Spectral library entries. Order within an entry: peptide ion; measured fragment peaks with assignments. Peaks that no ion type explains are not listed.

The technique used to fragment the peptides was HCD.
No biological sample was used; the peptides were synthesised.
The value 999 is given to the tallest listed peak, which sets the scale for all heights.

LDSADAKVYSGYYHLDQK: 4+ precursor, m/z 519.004
129.10[29] = y1-H2O
136.08[29] = imm(Y)
147.11[11] = y1
200.14[27] = internal AK
201.12[102] = a2
229.12[175] = b2
257.16[30] = y2-H2O
258.14[48] = y2-NH3
274.10[13] = internal DSA
275.17[99] = y2
316.15[17] = b3
389.13[10] = internal DSAD
484.20[14] = b5-H2O
502.21[36] = b5
512.25[21] = y8++
514.50[198] = parent-H2O++++
514.75[223] = parent-NH3++++
524.60[190] = y13+++
555.76[38] = y9++
562.94[61] = y14+++
586.62[59] = y15+++
600.28[35] = b16+++
615.63[999] = y16+++
637.30[50] = y10++
640.34[21] = y5
653.97[765] = y17+++
686.83[47] = y11++
785.86[102] = b14++
879.42[10] = y15++
Chance of being right: 99%

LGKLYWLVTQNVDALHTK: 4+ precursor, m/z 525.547
129.10[56] = y1-H2O
159.09[65] = imm(W)
186.12[51] = internal GK
230.11[83] = internal TQ
248.16[41] = y2
299.21[50] = b3
376.20[115] = y10+++
381.22[180] = b6++
385.22[59] = y3
409.22[137] = y11+++
437.76[268] = b7++
443.22[42] = internal VTQN
446.92[81] = y12+++
449.24[53] = y8++
487.30[92] = b8++
498.30[43] = y4
504.27[69] = y9-H2O++
504.76[92] = y9-NH3++
513.27[163] = y9++
521.05[148] = parent-H2O++++
521.29[291] = parent-NH3++++
521.54[191] = parent-NH3++++ M+1
554.79[63] = y10-H2O++
555.29[71] = y10-H2O++ M+1
563.80[999] = y10++
569.34[89] = y5
575.36[93] = b5
601.85[65] = b10++
604.33[108] = y11-H2O++
604.82[124] = y11-NH3++
613.33[988] = y11++
658.87[143] = b11++
662.70[175] = y17+++
663.03[240] = y17+++ M+1
669.87[295] = y12++
684.37[427] = y6
761.43[365] = b6
783.44[56] = y7
874.52[304] = b7
897.48[133] = y8
973.59[61] = b8
Chance of being right: 99%

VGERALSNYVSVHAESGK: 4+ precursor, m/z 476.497
129.10[32] = a2
136.08[80] = imm(Y)
157.10[28] = b2
291.17[19] = y3
313.69[33] = b6++
314.66[39] = y6++
357.20[25] = b7++
359.52[16] = y10+++
364.19[22] = y7++
405.22[20] = b8-H2O++
407.71[145] = y8++
414.22[39] = b8++
426.54[22] = y12+++
457.24[278] = y9++
464.23[16] = y13+++
472.00[112] = parent-H2O++++
472.24[297] = parent-NH3++++
472.49[229] = parent-NH3++++ M+1
491.25[36] = y5
495.76[42] = b9++
513.28[21] = b5
538.77[157] = y10++
582.96[139] = y16+++
595.79[114] = y11++
601.97[999] = y17+++
626.36[51] = b6
628.30[59] = y6
630.79[34] = y12-NH3++
639.31[117] = y12++
695.38[20] = b7-H2O
713.39[34] = b7
727.37[16] = y7
814.40[89] = y8
827.44[75] = b8
913.48[29] = y9
Chance of being right: 99%

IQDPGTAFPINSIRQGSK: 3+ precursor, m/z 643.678
120.08[45] = imm(F)
214.15[17] = a2
225.12[69] = b2-NH3
242.15[219] = b2
244.09[89] = internal QD
340.15[24] = b3-NH3
357.18[191] = b3
445.25[16] = y8++
474.23[25] = internal PGTAF
524.95[63] = y15+++
550.31[38] = y10++
563.30[18] = y16+++
605.98[17] = y17+++
623.85[45] = y11++
638.00[43] = parent-NH3+++
659.37[44] = y12++
709.89[22] = y13++
738.40[58] = y14++
777.92[36] = y15-H2O++
786.93[999] = y15++
835.44[34] = y16-H2O++
844.44[692] = y16++
889.49[62] = y8
899.96[73] = y17-NH3++
908.47[48] = y17++
1099.62[96] = y10
1246.69[21] = y11
Chance of being right: 99%

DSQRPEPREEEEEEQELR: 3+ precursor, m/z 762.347
288.20[175] = y2
487.22[46] = b4
548.26[22] = b9++
612.79[43] = b10++
674.35[23] = y5
677.31[42] = b11++
713.32[435] = b6
724.01[549] = y17+++
729.32[22] = y11-H2O++
738.34[33] = y11++
741.83[27] = b12++
756.34[212] = parent-H2O+++
756.67[353] = parent-NH3+++
786.86[999] = y12++
806.34[26] = b13++
870.87[74] = b14++
899.90[100] = y14++
999.41[327] = b16++
1055.96[49] = b17++
1061.47[21] = y8
Chance of being right: 99%

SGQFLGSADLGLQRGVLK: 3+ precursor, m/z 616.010
117.07[14] = a2
145.06[50] = b2
147.11[15] = y1
186.09[18] = internal GQ
233.16[10] = internal FL-CO
245.12[13] = a3
260.20[16] = y2
261.16[11] = internal FL
273.12[145] = b3
392.19[29] = a4
420.19[90] = b4
492.32[43] = y9++
505.28[29] = a5
515.26[12] = b5-H2O
516.24[22] = b5-NH3
533.27[57] = b5
549.84[16] = y10++
567.99[23] = y16+++
585.35[41] = y11++
610.01[45] = parent-H2O+++
628.87[92] = y12++
648.38[15] = y13-H2O++
657.38[999] = y13++
704.92[11] = y14-H2O++
713.92[533] = y14++
778.45[12] = y15-H2O++
787.46[669] = y15++
842.97[36] = y16-NH3++
851.49[34] = y16++
870.55[21] = y8
880.00[15] = y17++
983.63[14] = y9
Chance of being right: 99%